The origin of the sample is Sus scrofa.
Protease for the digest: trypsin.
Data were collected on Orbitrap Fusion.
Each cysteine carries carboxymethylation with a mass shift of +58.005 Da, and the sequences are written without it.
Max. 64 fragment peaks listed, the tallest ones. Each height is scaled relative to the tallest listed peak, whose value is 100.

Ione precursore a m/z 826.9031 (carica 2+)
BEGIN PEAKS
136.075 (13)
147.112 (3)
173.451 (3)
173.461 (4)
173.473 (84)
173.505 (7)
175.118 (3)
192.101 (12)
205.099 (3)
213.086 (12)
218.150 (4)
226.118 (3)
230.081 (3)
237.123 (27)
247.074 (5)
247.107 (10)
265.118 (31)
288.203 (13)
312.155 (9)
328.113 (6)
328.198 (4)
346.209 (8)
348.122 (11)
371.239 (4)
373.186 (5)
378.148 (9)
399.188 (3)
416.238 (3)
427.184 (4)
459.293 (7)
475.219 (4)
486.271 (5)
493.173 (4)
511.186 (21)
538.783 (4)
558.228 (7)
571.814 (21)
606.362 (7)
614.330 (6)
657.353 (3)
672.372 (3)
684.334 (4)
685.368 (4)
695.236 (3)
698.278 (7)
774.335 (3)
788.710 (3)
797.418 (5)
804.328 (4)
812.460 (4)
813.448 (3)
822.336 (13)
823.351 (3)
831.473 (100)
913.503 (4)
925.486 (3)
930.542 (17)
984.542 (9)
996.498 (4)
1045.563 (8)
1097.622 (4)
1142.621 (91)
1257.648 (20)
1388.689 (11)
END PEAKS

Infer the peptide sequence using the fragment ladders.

The precursor is at m/z 826.9031, its charge is 2+, and its neutral mass is 1651.792 Da.

Reading from the C-terminal end, the y series starts at water plus a proton (19.018):
y1 147.112: +128.094 = K
y2 218.150: +71.038 = A
y3 346.209: +128.059 = Q
y4 459.293: +113.084 = L/I
y5 606.362: +147.069 = F
y7 831.473: +225.111 = perhaps P + Q (order unknown)
y8 930.542: +99.069 = V
y9 1045.563: +115.021 = D
y10 1142.621: +97.058 = P
y11 1257.648: +115.027 = D
y12 1388.689: +131.041 = M
Subtracting the last y ion from MH+: 264.11 = perhaps T + Y (order unknown)

Here is the b series, read from the N-terminus and starting from a proton (1.007):
b2 265.118: +264.111 = perhaps T + Y (order unknown)
b4 511.186: +246.068 = perhaps D + M (order unknown)
b(n) 822.336: +311.150 = a gap, not read here

So far the sequence reads <gap 264.111>MDPDV<gap 225.111>FLQAK, with masses in place of the unread parts. L is written for L/I.

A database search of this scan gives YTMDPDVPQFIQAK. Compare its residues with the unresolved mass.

264.111: YT, 264.111 by calculation
225.111: PQ, 225.111 by calculation
Its calculated mass is 1651.792 Da, and the precursor gives 1651.792.

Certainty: near certain, 99%
Peaks accounted for: 831.473 y7; 1142.621 y10; 265.118 b2; 237.123 a2; 511.186 b4; 571.814 y10++; 1257.648 y11; 930.542 y8; 136.075 imm(Y); 822.336 b7; 213.086 int DP; 1388.689 y12; 348.122 int TMD; 247.107 b2-H2O; 312.155 int PDV; 378.148 b3-H2O; 1045.563 y9; 346.209 y3; 459.293 y4; 606.362 y5; 614.330 int PQFIQ; 328.113 int DPD; 486.271 int PQFI; 247.074 int MD; 373.186 int PQF; 218.150 y2; 328.198 y3-H2O; 685.368 int PQFIQA; 493.173 b4-H2O; 804.328 b7-H2O; 427.184 int DPDV; 684.334 int PDVPQF; 226.118 int PQ; 416.238 y7++; 147.112 y1